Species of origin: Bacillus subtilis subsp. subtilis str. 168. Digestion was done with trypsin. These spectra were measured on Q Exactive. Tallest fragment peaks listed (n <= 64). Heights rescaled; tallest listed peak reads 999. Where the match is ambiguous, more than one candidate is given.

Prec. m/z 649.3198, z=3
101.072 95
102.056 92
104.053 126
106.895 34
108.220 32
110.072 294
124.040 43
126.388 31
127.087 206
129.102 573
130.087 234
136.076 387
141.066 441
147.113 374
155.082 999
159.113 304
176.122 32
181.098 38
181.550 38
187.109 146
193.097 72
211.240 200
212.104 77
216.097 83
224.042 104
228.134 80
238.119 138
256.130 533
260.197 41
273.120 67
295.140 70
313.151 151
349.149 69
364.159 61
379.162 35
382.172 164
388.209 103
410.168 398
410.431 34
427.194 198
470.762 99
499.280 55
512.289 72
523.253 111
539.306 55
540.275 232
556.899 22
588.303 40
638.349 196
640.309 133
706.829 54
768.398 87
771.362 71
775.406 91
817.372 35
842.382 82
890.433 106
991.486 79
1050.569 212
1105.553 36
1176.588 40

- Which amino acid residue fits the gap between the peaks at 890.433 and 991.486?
  The spacing of 101.053 matches threonine (T), whose residue mass is 101.048.

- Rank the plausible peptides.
  1. KGYQYMAITDHSQYLK (almost certain)

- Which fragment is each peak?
  101.072 = imm. Q, 104.053 = imm. M, 110.072 = imm. H, 129.102 = y1-H2O, 130.087 = y1-NH3, 136.076 = imm. Y, 147.113 = y1, 260.197 = y2, 349.149 = internal-GYQ, 379.162 = internal-SQY, 388.209 = y6^2+, 588.303 = y10^2+, 638.349 = y5, 640.309 = b5, 771.362 = b6, 775.406 = y6, 842.382 = b7, 890.433 = y7, 991.486 = y8

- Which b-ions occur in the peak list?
  b5, b6 and b7.